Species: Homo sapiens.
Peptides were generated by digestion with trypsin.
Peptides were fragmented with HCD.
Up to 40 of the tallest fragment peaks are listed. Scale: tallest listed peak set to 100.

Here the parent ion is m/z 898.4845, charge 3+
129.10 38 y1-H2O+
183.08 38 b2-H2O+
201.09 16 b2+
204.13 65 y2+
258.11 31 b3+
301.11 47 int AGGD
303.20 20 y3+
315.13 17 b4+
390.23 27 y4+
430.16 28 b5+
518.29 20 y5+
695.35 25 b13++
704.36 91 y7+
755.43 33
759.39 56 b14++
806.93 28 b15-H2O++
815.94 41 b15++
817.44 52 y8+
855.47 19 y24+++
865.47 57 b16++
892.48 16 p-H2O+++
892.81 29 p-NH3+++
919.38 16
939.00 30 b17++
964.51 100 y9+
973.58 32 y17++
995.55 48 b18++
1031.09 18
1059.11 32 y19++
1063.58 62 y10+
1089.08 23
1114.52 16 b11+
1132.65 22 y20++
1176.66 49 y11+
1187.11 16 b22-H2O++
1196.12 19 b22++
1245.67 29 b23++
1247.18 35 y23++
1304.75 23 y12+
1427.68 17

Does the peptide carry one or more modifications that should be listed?
Yes - acetylation on the N-terminus.

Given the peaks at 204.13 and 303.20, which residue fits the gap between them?
Observed difference: 99.07. Matching residue: valine (V). Residue mass: 99.07.

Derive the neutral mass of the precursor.
With 1.00728 as the proton mass, (m/z − 1.00728) × 3 = 2692.432 Da.

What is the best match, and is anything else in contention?
[Acetyl]-SAGGDFGNPLRKFKLVFLGEQSVGK
Certainty: 99%